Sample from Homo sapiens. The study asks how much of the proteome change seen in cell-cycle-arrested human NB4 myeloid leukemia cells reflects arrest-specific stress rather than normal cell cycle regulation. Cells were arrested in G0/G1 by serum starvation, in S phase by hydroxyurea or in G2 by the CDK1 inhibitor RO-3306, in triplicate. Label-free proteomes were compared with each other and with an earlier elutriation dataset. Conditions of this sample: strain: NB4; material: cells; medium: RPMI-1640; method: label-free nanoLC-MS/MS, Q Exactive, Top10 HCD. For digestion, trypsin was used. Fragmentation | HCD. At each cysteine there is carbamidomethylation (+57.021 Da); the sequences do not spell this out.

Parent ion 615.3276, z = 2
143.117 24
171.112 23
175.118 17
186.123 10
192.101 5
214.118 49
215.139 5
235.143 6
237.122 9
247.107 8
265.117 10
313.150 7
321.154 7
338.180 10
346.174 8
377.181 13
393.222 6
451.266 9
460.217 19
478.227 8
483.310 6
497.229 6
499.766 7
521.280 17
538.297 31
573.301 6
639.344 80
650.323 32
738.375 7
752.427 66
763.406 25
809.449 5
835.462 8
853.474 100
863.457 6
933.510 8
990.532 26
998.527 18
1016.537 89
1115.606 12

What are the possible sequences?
{"(carb)-AVYTLTSLYR": "99%"}

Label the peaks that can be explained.
y1 175.118, y2 338.180, y3 451.266, y4 538.297, y5 639.344, y6 752.427, y7 853.474, y8 1016.537, y9 1115.606, b2 214.118, b3 377.181, b4 478.227, y2-NH3 321.154, y7-H2O 835.462, y8-H2O 998.527, y8-H2O^2 499.766, b4-H2O 460.217, b5-H2O 573.301, a2 186.123, int TL 215.139, int YT-CO 237.122, int YT-H2O 247.107, int YT 265.117

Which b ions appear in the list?
b2, b3 and b4.

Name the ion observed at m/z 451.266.
m/z 451.266 represents y3, namely the last 3 residues (LYR), charge 1+.